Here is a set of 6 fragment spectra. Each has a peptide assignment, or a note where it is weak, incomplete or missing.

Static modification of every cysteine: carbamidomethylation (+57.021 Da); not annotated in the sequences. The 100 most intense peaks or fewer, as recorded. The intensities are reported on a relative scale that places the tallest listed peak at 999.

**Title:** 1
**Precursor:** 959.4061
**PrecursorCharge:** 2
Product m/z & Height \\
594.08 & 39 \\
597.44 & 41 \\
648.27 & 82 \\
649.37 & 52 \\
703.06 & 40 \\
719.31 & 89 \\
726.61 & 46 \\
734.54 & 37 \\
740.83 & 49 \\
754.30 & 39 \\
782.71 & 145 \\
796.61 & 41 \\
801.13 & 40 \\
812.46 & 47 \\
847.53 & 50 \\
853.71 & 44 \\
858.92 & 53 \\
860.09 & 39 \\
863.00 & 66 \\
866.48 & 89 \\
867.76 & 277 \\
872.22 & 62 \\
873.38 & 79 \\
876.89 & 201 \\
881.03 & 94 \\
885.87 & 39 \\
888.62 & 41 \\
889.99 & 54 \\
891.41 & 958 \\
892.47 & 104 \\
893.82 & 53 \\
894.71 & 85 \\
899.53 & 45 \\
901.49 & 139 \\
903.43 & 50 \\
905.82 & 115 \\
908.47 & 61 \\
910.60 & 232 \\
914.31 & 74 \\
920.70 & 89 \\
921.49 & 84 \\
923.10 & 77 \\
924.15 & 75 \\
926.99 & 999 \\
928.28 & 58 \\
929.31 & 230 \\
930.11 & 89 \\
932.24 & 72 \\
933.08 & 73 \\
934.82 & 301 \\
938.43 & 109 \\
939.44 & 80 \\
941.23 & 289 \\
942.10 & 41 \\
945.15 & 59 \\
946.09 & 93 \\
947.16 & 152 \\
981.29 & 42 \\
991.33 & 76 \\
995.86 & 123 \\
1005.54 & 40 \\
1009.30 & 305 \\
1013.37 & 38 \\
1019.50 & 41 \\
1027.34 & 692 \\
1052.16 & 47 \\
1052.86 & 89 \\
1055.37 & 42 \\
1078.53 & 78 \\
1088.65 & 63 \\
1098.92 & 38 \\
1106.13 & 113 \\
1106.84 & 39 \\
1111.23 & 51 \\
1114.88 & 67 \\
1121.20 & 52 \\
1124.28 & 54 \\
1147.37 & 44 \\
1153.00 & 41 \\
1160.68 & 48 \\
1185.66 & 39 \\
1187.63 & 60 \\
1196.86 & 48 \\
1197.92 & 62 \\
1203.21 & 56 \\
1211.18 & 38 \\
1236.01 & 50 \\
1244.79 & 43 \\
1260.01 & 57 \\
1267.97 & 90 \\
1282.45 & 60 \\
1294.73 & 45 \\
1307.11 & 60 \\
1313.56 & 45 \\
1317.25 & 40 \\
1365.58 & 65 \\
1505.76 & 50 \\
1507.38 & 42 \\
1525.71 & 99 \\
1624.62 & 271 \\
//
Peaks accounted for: y6-H2O = 719.31 | y8-H2O = 873.38 | y8 = 891.41 | y8+i = 892.47 | prec-H3PO4(2+) = 910.60 | b10-H3PO4 = 929.31 | b10-H3PO4+i = 930.11 | b10-H2O = 1009.30 | y9 = 1019.50 | b10 = 1027.34 | b13 = 1282.45 | y14 = 1505.76 | b15 = 1525.71 | b16 = 1624.62
Candidate sequences: {"STGS[+79.9663]PSSQSQPGTGWVQF": "tentative, 55%", "STGSPS[+79.9663]SQSQPGTGWVQF": "speculative, 10%", "S[+79.9663]TGSPSSQSQPGTGWVQF": "speculative, 10%", "STGSPSS[+79.9663]QSQPGTGWVQF": "speculative, 10%"}
Too few site-determining ions to place the modification firmly.

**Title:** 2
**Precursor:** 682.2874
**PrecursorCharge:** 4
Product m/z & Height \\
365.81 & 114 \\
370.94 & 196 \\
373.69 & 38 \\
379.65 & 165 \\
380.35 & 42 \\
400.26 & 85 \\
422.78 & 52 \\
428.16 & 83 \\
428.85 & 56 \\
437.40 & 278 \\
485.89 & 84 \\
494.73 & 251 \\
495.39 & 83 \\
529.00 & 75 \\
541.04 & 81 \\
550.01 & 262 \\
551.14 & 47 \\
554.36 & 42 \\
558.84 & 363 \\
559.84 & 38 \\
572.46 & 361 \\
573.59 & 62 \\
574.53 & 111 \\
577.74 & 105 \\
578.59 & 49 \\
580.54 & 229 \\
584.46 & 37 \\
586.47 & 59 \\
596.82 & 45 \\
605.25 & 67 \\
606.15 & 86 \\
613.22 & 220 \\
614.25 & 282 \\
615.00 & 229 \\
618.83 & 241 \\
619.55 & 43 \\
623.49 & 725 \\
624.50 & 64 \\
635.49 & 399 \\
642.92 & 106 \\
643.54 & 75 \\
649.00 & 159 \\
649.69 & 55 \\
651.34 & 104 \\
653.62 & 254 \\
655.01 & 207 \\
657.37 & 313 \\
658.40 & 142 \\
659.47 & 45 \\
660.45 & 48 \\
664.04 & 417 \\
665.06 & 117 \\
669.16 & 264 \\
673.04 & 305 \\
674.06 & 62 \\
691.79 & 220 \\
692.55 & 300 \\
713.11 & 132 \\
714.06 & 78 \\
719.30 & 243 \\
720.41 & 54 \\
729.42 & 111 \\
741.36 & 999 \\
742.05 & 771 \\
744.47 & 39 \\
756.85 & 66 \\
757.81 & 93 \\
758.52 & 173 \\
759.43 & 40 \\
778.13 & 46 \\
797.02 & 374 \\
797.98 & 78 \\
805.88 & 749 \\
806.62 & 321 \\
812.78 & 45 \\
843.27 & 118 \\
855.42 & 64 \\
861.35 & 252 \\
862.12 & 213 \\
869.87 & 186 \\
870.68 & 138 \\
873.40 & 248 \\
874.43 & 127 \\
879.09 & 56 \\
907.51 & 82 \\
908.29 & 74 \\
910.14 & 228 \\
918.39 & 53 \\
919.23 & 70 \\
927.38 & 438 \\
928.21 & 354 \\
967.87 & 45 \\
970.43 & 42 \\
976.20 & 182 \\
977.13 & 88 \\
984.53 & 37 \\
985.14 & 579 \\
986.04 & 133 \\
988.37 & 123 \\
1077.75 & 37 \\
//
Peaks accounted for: y7-H3PO4(2+) = 373.69 | b7(2+) = 379.65 | b4 = 400.26 | b8(2+) = 437.40 | b9(2+) or y12(3+) = 494.73 | b10(2+) = 558.84 | b6 = 572.46 | b6+i = 573.59 | y14(3+) = 580.54 | b11(2+) = 623.49 | y10(2+) = 635.49 | y11-H3PO4(2+) = 642.92 | b12(2+) = 673.04 | y11(2+) = 691.79 | b13(2+) = 729.42 | y12(2+) = 741.36 | y13-H3PO4(2+) = 756.85 | y13(2+) = 805.88 | y14(2+) = 869.87 | b8 = 873.40 | b8+i = 874.43 | y15(2+) = 927.38 | b9-H2O = 970.43 | y16(2+) = 985.14 | b9 = 988.37
Candidate sequences: {"GRADGDWDDQEVLDYFS[+79.9663]DKESAK": "good, 85%", "GRADGDWDDQEVLDY[+79.9663]FSDKESAK": "speculative, 10%"}
Too few site-determining ions to place the modification firmly.
Calculated mass: 2725.1181 Da | Residues the ladder does not order: G1-D4, G5-D6, D14-K23

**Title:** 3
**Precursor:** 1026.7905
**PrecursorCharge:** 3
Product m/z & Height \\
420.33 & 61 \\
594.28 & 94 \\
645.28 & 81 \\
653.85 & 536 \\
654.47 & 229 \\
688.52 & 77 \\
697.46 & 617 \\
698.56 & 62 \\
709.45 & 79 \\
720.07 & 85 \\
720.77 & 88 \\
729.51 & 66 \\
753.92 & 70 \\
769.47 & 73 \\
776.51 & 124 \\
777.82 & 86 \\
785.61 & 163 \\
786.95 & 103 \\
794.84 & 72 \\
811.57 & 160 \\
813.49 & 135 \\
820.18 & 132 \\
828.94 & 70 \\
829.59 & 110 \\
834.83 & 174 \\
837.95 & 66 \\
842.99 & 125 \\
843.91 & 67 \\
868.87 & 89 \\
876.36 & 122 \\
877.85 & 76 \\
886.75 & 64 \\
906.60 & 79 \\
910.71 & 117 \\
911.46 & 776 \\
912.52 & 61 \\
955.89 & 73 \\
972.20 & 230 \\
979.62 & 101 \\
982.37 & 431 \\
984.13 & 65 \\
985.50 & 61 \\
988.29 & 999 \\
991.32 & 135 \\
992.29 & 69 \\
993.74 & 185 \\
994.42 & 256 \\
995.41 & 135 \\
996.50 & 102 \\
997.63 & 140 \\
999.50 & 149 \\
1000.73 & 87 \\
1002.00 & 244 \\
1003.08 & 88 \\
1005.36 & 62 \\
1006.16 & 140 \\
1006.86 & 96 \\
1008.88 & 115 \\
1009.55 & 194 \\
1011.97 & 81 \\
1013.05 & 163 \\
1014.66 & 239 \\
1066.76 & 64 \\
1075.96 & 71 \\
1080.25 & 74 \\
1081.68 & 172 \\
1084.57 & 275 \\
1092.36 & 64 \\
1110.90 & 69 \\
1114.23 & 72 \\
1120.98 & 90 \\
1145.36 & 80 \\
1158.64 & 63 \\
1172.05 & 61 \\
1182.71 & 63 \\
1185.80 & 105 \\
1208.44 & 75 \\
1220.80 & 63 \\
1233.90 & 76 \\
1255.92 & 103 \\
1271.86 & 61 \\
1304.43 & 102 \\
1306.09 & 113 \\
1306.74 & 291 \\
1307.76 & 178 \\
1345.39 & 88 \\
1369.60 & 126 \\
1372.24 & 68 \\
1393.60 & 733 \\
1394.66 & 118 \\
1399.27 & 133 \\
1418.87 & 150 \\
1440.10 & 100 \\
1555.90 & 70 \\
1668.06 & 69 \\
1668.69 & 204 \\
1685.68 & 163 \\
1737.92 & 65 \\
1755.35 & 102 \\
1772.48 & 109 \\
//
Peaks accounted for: y4 = 420.33 | y6 = 594.28 | y13(2+) = 653.85 | y14-H2O(2+) = 688.52 | b6 or y14(2+) = 697.46 | y7 = 709.45 | b12(2+) = 729.51 | y15(2+) = 753.92 | b13(2+) = 786.95 | b14-H3PO4(2+) = 794.84 | y16(2+) = 811.57 | b15-H3PO4(2+) = 837.95 | y17(2+) = 876.36 | b16-H3PO4(2+) = 886.75 | y9 = 911.46 | y9+i = 912.52 | y19-H3PO4(2+) = 984.13 | prec-H3PO4(3+) = 994.42 | b9-NH3 = 997.63 | b17(2+) = 999.50 | b9 = 1014.66 | y11 = 1081.68 | b19(2+) = 1084.57 | y22-H2O(2+) = 1182.71 | b21(2+) = 1185.80 | y23(2+) = 1255.92 | y13 = 1306.74 | y13+i = 1307.76 | y25(2+) = 1369.60 | y14 = 1393.60 | y14+i = 1394.66 | b14 = 1685.68
Candidate sequences: {"QLVNNKDTTS[+79.9663]FEDISPQGISDDSSTGSR": "good, 90%"}
Calculated mass: 3077.3463 Da | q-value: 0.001 | Residues the ladder does not order: Q1-V3, K6-T9, S10-F11, P16-Q17, G18-I19, S20-D21, T25-R28

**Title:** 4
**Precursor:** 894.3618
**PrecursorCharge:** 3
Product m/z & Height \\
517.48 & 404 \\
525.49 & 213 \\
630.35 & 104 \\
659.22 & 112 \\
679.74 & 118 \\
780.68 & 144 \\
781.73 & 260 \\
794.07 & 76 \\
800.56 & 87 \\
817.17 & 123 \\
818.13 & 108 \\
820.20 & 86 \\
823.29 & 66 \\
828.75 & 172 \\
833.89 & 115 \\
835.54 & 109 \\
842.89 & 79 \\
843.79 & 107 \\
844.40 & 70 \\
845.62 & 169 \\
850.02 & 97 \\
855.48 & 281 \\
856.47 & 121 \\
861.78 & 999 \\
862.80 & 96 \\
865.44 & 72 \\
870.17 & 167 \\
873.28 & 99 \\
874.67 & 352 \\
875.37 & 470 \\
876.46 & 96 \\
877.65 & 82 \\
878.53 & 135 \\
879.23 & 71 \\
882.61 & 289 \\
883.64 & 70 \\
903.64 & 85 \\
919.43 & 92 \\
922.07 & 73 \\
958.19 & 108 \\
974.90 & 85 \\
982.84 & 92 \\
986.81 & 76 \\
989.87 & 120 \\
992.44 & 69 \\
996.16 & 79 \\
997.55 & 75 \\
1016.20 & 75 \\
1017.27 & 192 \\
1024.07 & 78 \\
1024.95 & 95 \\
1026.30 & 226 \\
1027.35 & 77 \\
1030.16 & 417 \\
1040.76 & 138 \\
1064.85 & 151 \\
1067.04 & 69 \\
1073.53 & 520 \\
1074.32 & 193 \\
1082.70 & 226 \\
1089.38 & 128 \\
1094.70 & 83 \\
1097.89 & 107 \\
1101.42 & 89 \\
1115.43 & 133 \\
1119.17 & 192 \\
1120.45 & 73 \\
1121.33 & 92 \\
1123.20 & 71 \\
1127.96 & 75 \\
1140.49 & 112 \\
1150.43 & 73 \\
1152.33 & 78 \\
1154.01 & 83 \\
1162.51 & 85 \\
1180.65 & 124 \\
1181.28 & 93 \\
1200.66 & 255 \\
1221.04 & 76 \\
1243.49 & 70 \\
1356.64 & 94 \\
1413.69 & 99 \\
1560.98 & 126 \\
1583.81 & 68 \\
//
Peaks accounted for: y5 = 517.48 | y6 = 630.35 | y12(2+) = 679.74 | y14(2+) = 781.73 | y15(2+) = 855.48 | prec-H3PO4(3+) = 861.78 | b8 = 875.37 | b8+i = 876.46 | b17(2+) = 982.84 | y18(2+) = 989.87 | b18(2+) = 1026.30 | y19(2+) = 1040.76 | y20(2+) = 1097.89 | b10-H2O = 1101.42 | y21(2+) = 1162.51 | b21(2+) = 1181.28 | y11 = 1243.49
Candidate sequences: {"VEEEDTGDPFGFDS[+79.9663]DDESLPVSSK": "fair, 70%", "VEEEDTGDPFGFDSDDES[+79.9663]LPVSSK": "speculative, 20%"}
Too few site-determining ions to place the modification firmly.

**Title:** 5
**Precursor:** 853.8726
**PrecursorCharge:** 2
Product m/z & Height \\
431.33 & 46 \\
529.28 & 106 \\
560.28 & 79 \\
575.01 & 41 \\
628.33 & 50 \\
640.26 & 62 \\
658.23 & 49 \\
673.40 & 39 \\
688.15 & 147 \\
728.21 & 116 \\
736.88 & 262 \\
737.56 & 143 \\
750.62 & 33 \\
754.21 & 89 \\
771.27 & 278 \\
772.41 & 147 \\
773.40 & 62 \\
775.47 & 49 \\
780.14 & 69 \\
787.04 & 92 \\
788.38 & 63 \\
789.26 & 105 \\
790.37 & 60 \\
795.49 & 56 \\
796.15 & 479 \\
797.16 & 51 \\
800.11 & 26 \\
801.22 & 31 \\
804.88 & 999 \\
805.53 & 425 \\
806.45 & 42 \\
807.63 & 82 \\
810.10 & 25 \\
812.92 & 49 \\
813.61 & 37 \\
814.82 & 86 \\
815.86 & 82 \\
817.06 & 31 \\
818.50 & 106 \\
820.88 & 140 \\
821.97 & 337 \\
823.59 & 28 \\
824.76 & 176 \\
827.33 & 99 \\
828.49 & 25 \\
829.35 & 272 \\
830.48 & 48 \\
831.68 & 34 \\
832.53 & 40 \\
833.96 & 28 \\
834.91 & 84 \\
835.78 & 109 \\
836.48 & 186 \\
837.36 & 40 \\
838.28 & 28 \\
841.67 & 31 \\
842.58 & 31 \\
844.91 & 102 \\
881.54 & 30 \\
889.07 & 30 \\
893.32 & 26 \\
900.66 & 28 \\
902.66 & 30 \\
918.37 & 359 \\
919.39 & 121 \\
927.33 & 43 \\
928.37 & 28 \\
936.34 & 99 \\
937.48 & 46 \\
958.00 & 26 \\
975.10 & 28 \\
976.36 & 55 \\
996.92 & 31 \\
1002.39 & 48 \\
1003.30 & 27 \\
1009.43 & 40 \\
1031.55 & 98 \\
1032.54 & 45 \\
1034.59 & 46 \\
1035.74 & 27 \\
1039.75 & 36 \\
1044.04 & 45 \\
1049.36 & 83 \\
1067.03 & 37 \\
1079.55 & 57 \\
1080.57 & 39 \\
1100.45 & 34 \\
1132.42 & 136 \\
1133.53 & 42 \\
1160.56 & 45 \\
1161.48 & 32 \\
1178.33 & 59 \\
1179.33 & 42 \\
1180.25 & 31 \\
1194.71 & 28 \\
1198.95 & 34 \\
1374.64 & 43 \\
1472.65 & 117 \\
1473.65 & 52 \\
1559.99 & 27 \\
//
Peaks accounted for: y4 = 529.28 | y5-H3PO4 = 560.28 | y5-H2O = 640.26 | y6-H3PO4 = 673.40 | y11(2+) or y12-H3PO4(2+) = 688.15 | y12(2+) = 736.88 | y6-NH3 = 754.21 | y6 = 771.27 | y6+i = 772.41 | b7 = 789.26 | b7+i = 790.37 | prec-H3PO4(2+) = 804.88 | prec-H2O(2+) = 844.91 | y7 = 918.37 | y7+i = 919.39 | b8 = 936.34 | b8+i = 937.48 | y8 or b9-H2O = 1031.55 | y9-H3PO4 = 1034.59 | y9-H3PO4+i = 1035.74 | b9 = 1049.36 | y9 = 1132.42 | y9+i = 1133.53 | b10-H2O = 1160.56 | y12-H3PO4 = 1374.64 | y12 = 1472.65 | y12+i = 1473.65
Candidate sequences: {"M[+15.9949]SPNETLFLEST[+79.9663]NK": "fair, 70%", "M[+15.9949]SPNETLFLES[+79.9663]TNK": "speculative, 30%"}
Too few site-determining ions to place the modification firmly.

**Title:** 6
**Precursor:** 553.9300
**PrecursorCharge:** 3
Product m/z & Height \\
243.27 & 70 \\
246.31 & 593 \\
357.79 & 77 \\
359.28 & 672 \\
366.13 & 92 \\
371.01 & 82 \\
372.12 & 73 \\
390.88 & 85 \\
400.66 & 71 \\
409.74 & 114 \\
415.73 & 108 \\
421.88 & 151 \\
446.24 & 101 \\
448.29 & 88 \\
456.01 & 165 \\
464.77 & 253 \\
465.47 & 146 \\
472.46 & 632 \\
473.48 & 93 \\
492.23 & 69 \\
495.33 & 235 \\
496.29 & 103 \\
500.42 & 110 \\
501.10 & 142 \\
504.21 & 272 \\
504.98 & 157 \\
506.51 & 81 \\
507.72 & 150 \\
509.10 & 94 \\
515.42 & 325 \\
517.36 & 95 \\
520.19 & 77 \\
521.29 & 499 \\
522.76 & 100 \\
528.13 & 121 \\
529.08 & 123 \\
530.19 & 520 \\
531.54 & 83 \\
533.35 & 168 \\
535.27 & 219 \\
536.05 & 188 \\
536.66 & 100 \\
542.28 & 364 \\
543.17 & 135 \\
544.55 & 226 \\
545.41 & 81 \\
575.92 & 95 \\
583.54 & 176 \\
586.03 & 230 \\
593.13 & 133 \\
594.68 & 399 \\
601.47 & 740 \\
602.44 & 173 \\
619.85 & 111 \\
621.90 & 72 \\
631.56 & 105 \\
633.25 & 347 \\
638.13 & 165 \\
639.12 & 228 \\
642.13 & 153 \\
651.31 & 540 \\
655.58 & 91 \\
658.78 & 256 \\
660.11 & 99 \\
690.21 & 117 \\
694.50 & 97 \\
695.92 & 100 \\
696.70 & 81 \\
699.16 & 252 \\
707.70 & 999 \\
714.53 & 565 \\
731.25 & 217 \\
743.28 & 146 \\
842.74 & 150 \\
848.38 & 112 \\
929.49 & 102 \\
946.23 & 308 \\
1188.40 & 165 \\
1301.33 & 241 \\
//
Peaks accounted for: y2 = 246.31 | y3 = 359.28 | b7(2+) = 366.13 | b8-H2O(2+) = 400.66 | b8(2+) = 409.74 | y7(2+) = 421.88 | b5-H3PO4 = 448.29 | y8(2+) = 465.47 | y4 = 472.46 | y4+i = 473.48 | y9(2+) = 501.10 | prec-H3PO4(3+) = 521.29 | b5-H2O = 528.13 | b10(2+) = 530.19 | b11(2+) = 594.68 | y5 = 601.47 | y12(2+) = 621.90 | b7-H3PO4 = 633.25 | b12(2+) = 651.31 | b6 = 660.11 | b14-H3PO4(2+) = 694.50 | b13(2+) = 707.70 | y6 = 714.53 | b7 = 731.25 | b14(2+) = 743.28 | y7 = 842.74 | b9-H3PO4 = 848.38 | y8 = 929.49 | b9 = 946.23 | b11 = 1188.40
Candidate sequences: {"S[+79.9663]YSAGNASQLELLAR": "tentative, 50%", "SYS[+79.9663]AGNASQLELLAR": "tentative, 50%"}
Too few site-determining ions to place the modification firmly.

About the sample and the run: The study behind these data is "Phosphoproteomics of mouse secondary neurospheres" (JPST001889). The sample derives from Mus musculus. Digested with trypsin. Mass spectrometer used: LTQ Orbitrap. The fragment scans are low resolution (about ±0.5 m/z).